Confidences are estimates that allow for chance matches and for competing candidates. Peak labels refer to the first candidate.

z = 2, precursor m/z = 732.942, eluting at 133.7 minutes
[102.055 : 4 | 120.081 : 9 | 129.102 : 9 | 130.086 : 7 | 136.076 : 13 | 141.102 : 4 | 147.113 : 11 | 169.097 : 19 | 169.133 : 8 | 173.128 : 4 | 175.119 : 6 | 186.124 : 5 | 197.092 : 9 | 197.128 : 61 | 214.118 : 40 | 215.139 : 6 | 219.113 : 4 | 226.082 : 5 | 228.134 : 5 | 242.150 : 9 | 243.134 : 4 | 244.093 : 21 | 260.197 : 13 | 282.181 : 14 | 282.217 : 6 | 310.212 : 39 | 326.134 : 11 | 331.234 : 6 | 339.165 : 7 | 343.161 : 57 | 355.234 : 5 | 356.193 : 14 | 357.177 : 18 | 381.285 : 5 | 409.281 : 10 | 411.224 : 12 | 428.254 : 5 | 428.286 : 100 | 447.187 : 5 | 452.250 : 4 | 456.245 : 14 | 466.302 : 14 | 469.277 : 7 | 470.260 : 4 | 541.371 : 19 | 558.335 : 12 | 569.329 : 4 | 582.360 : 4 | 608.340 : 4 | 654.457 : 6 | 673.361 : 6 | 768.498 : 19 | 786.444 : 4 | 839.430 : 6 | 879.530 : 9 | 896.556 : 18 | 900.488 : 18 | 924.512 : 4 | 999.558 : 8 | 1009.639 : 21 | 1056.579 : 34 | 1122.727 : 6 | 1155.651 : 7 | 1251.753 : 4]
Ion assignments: y1 +K 147.113, y2 +L 260.197, y3 +A 331.234, y4 +P 428.286, y5 +L 541.371, y6 +I 654.457, y7 +N 768.498, y8 +Q 896.556, y9 +L 1009.639, y10 +I 1122.727, b2 +VN 214.118, b3 +E 343.161, b4 +I 456.245, b5 +L 569.329, b8 +QNI 924.512, y1-H2O 129.102, y1-NH3 130.086, y8-NH3 879.530, b2-NH3 197.092, b3-NH3 326.134, a2 186.124, int PA-CO 141.102, int PA 169.097, int EI-CO 215.139, int NE-H2O 226.082, int NI 228.134, int LQ 242.150, int EI 243.134, int NE 244.093, int LPA 282.181, int NEI-H2O 339.165, int ILQ 355.234, int LQN 356.193, int NEI 357.177, int ILQN 469.277, int NEIL 470.260, immonium E 102.055
Best candidate: VNEILQNILPALK
Assignment confidence: 99%
Runners-up: none close
PTMs: none
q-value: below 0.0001
Observed mass: 1463.869 Da

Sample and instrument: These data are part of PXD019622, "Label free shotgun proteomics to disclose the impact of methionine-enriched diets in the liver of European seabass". The analysed material came from Dicentrarchus labrax. Conditions of this sample: material: liver; time: 85 days of feeding. For digestion, trypsin was used. The instrument in this experiment was Q Exactive.